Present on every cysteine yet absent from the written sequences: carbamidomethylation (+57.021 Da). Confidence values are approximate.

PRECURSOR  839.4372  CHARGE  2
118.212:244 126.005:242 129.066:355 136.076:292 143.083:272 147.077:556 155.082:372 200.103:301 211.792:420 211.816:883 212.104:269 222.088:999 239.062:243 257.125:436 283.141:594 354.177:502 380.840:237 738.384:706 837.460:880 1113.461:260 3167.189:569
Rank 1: RPGGLAADVPGGAAAAAGAGA
Assignment confidence: tentative, 60%
Lower-ranked matches: none
Neutral mass: 1676.860 Da
Fragment ions: 129.07 [y2-18] | 147.08 [y2] | 200.10 [y3-18] | 212.10 [int PGG] | 257.13 [y4-18] | 283.14 [int PGGA] | 354.18 [int PGGAA] | 738.38 [b8] | 837.46 [b9]

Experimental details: Organism: Cupriavidus necator H16. Protease: trypsin. Instrument | Q Exactive HF. Charge deconvolution was applied to those fragments whose charge was readable.